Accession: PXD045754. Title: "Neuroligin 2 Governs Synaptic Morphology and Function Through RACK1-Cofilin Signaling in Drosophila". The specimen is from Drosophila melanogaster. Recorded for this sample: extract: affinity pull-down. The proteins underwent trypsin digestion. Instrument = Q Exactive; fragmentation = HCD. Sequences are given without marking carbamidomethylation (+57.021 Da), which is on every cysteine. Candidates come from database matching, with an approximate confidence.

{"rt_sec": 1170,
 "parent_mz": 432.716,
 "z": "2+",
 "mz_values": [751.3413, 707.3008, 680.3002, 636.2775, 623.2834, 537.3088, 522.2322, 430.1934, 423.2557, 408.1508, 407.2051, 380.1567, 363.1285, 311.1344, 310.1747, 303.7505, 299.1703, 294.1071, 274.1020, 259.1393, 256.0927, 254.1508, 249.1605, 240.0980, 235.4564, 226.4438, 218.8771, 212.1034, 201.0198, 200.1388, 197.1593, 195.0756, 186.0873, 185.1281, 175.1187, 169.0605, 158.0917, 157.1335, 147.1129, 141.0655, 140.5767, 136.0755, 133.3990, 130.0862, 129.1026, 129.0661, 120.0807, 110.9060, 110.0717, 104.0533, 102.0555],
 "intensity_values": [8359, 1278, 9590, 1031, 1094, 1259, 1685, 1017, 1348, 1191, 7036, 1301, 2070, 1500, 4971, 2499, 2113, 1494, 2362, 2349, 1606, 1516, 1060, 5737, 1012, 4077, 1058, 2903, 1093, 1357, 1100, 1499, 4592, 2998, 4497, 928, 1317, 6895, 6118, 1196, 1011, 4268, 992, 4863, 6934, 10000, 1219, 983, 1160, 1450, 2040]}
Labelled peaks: 175.12: y1 +R; 407.21: y3 +MT; 522.23: y4 +D; 623.28: y5 +T; 680.30: y6 +G; 751.34: y7 +A; 185.13: b2 +IA; 158.09: y1-NH3; 259.14: y2-NH3; 157.13: a2; 256.09: int GTD-H2O; 274.10: int GTD; 104.05: immonium M
Ranking:
1. IAGTDMTR, 99%
Mods: none
Bond coverage: 6 of 7
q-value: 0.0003
Residues whose order the peaks leave open: M6-T7